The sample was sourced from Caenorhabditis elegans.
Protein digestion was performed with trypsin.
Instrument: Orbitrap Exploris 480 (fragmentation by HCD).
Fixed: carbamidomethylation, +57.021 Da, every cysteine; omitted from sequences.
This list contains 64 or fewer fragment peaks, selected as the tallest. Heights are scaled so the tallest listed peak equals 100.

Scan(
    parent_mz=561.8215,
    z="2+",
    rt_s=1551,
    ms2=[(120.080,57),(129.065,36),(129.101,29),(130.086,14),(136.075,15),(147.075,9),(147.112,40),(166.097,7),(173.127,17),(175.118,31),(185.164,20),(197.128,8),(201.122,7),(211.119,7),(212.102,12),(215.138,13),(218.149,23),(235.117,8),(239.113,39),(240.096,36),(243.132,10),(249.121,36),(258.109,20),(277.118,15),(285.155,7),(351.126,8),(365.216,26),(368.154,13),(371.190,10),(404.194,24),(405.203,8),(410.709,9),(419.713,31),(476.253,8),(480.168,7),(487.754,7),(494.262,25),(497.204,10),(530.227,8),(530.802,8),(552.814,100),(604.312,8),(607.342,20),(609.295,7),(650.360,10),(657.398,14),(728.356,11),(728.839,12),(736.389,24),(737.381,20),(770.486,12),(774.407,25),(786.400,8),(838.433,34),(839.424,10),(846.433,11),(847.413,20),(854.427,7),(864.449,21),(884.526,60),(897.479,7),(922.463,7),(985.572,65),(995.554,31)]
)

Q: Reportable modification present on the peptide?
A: Negative.

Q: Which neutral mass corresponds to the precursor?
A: The neutral mass is 1121.628 Da, from (m/z − 1.00728) × 2.

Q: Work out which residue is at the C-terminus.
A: R (arginine).

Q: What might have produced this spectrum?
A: HTNIQQLIR
Probability correct: 99%
Other candidates: none in contention

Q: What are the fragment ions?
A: y1 = 175.118, a2 = 211.119, b2 = 239.113, prec-H2O++ = 552.814, y5 = 657.398, y6 = 770.486, y7 = 884.526, y8 = 985.572

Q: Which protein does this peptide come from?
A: BRO1 domain-containing protein (ego-2, H8ESG1), residues 631 to 639.

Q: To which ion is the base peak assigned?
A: mz=552.814; ion=prec-H2O++; description=the whole peptide after loss of water

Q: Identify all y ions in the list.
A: y1, y5, y6, y7 and y8.